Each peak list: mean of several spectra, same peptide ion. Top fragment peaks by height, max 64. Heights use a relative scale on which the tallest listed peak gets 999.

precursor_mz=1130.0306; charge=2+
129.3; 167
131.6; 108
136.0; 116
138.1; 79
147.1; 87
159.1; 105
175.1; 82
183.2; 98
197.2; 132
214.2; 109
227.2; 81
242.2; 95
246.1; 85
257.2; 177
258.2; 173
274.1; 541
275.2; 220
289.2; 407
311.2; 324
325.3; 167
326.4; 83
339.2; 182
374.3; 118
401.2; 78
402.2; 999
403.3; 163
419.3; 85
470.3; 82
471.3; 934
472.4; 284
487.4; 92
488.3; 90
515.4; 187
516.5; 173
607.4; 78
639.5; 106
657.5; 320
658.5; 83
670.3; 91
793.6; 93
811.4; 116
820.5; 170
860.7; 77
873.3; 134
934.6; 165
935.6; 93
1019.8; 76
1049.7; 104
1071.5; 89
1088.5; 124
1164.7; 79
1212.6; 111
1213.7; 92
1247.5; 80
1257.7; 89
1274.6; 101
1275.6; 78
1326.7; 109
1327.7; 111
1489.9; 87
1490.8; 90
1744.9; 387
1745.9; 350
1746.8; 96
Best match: IC[Carbamidomethyl]QLPSAYNYDNYWPVQK - almost certain
Chemical formula: C104H147N25O30S
Calculated monoisotopic mass: 2258.0466 Da
Bond coverage: 13 of 17
Order not shown by the fragments: I1-C2, P5-Y8
Fragment assignments:
402.2,b3
471.3,y4
274.1,b2
1744.9,y14
1745.9,y14 M+1
657.5,y5
472.4,y4 M+1
275.2,y2
515.4,b4
257.2,y2-18
820.5,y6
934.6,y7
403.3,b3 M+1
873.3,y14^2+
374.3,y3
136.0,imm. Y
1327.7,y10 M+1
1212.6,y9
1326.7,y10
159.1,imm. W
1049.7,y8
935.6,y7 M+1
487.4,a4
1213.7,y9 M+1
147.1,y1
246.1,a2
658.5,y5 M+1

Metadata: Species: Zea mays. Ions fragmented via HCD. Fragment masses are of low resolution, good to about 0.5 m/z.